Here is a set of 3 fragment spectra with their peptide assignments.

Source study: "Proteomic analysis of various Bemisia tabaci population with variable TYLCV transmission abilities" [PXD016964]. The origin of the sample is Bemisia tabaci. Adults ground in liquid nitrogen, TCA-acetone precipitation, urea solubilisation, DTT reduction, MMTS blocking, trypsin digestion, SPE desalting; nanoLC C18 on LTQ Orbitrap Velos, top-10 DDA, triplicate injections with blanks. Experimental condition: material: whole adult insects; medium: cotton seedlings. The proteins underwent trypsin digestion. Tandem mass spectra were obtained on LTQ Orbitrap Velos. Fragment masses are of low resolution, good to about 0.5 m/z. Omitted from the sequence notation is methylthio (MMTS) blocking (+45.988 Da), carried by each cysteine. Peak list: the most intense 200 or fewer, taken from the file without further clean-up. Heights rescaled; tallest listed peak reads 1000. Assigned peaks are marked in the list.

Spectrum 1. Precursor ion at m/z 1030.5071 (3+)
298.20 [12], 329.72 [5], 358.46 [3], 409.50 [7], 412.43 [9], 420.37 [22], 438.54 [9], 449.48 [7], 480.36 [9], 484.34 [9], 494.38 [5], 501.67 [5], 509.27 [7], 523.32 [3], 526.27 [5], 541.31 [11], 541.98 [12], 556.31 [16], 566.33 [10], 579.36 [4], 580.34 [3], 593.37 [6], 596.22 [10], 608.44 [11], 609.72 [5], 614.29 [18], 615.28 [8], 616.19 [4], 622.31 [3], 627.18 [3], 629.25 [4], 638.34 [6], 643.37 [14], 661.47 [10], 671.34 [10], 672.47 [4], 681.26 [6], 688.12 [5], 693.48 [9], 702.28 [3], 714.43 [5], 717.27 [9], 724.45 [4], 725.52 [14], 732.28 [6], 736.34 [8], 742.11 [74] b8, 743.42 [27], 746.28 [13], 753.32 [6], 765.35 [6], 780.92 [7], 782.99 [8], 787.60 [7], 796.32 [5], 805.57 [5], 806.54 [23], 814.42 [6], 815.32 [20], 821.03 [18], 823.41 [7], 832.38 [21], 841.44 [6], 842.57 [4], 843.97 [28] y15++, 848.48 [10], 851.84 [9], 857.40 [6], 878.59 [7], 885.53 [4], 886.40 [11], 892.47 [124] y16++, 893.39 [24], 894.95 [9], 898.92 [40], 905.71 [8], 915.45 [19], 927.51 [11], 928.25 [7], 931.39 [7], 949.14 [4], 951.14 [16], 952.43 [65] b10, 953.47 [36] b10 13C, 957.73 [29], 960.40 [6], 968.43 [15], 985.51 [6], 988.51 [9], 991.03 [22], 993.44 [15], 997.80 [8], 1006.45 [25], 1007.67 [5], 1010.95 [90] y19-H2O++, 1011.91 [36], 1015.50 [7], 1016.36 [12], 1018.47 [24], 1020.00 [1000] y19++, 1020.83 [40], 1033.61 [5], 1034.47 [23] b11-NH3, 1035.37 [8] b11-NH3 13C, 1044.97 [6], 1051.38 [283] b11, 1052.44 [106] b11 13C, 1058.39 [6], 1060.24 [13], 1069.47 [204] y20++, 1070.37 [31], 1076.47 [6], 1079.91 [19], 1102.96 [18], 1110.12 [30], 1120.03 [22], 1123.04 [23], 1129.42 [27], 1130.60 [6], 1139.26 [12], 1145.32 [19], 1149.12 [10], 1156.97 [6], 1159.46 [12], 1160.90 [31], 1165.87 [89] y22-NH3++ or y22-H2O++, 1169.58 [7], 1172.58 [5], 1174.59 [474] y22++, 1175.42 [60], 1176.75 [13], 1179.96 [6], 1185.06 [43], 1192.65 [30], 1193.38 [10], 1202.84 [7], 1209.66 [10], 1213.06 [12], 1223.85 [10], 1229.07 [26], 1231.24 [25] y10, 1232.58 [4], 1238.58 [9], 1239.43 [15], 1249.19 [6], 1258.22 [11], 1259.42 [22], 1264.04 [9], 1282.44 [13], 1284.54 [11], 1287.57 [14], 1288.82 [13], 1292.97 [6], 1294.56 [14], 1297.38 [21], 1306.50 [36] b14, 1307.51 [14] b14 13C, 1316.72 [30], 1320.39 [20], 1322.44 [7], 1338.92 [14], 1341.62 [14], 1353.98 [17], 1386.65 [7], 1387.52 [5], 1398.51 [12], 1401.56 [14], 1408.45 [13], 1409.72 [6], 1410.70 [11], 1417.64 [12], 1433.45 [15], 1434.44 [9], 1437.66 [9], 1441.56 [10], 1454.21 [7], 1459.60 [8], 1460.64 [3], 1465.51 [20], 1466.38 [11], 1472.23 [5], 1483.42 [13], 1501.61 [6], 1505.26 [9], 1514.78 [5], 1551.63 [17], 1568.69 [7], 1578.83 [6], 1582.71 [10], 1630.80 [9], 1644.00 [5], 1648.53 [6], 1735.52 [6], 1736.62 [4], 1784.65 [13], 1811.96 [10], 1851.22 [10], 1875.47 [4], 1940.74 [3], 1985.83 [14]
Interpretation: QAAIDSGVPIVPGTPGPVTTTDEAMQFCLK - 90%

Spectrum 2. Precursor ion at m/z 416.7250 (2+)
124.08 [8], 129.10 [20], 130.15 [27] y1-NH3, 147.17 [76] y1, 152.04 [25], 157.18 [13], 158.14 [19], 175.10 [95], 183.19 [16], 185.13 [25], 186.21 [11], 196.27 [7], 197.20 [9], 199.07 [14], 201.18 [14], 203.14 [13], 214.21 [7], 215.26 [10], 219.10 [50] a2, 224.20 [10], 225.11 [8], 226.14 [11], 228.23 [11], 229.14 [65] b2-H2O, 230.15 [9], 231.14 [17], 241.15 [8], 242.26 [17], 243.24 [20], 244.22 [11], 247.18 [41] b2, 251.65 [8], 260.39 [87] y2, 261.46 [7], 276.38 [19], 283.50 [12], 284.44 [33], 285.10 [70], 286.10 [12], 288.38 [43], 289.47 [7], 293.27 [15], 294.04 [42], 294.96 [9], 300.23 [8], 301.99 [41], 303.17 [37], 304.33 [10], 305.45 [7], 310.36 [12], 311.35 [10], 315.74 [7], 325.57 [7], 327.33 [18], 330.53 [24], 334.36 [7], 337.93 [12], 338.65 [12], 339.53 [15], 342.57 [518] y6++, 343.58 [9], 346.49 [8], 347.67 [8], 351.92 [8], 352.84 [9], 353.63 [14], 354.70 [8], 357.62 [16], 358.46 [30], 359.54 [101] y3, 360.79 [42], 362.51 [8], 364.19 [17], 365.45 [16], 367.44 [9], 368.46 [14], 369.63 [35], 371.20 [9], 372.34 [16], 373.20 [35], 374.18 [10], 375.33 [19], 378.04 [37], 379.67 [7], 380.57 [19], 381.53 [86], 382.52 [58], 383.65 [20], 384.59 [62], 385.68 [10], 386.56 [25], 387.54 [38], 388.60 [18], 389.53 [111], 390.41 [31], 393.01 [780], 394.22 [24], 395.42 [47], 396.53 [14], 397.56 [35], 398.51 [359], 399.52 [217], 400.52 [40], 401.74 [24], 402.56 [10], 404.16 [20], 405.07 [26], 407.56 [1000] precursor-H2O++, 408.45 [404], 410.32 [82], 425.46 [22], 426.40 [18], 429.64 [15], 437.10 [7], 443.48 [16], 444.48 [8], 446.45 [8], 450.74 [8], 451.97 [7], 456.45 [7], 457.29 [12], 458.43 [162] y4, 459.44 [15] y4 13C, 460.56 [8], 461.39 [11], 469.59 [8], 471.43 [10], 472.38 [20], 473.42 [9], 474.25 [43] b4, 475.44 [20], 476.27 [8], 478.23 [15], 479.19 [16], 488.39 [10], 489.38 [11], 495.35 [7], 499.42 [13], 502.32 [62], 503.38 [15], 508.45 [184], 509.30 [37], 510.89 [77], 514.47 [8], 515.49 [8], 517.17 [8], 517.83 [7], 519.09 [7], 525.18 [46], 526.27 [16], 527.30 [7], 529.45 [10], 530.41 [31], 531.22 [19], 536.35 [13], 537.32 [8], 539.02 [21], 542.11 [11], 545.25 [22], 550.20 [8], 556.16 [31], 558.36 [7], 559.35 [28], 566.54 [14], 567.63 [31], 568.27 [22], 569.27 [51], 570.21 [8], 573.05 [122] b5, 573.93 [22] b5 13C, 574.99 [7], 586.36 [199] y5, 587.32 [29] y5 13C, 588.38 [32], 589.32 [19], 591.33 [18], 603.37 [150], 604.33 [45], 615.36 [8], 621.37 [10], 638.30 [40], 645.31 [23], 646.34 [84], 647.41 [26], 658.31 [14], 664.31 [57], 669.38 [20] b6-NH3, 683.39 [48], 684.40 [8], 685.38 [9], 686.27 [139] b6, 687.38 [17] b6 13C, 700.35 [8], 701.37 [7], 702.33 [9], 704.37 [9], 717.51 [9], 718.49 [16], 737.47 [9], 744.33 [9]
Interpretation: CPQVVIK - 99%

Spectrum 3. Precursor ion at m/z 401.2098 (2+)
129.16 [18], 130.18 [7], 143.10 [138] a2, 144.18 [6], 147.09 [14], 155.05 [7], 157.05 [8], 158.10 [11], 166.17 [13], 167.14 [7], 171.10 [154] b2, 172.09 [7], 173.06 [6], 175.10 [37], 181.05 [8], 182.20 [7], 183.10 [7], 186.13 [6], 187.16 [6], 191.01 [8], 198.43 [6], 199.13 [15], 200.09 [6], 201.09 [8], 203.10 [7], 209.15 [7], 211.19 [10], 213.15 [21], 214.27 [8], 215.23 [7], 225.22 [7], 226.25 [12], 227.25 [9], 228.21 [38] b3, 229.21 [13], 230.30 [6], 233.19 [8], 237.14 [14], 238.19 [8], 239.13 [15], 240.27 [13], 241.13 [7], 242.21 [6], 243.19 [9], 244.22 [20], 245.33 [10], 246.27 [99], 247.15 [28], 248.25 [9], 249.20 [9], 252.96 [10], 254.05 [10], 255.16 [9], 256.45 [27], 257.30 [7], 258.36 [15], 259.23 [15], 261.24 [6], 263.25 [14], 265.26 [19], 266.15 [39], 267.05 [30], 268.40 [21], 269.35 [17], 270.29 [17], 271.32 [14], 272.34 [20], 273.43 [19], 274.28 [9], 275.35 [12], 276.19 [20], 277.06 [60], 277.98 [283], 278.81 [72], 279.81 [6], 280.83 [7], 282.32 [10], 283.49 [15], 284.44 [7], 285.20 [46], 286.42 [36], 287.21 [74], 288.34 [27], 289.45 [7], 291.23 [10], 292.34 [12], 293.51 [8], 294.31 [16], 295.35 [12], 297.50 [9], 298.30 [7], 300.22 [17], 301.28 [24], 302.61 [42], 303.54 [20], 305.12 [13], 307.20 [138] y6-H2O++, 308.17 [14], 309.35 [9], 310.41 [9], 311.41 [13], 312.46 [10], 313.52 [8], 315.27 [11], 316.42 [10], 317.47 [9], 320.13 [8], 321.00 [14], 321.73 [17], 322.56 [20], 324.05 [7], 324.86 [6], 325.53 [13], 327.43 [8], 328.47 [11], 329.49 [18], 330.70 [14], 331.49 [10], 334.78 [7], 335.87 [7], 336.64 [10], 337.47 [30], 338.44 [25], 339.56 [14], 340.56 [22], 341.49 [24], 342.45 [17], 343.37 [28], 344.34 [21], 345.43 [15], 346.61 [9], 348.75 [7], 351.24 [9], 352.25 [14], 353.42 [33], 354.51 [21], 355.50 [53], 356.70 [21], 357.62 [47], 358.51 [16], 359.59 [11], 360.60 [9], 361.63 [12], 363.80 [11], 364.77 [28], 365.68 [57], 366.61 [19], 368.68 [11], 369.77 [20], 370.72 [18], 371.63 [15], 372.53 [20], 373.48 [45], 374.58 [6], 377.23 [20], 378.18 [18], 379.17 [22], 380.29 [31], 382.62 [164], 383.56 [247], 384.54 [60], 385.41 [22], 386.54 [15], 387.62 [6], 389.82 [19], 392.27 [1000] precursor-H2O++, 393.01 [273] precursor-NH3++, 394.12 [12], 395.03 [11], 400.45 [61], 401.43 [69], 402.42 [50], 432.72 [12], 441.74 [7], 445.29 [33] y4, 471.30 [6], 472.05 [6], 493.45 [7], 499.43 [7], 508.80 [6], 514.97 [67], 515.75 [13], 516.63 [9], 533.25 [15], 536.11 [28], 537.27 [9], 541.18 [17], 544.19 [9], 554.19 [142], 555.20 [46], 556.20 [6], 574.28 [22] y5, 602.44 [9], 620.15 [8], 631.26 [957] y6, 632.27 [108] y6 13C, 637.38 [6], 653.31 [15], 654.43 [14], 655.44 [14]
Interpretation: AVGENSPK - 99%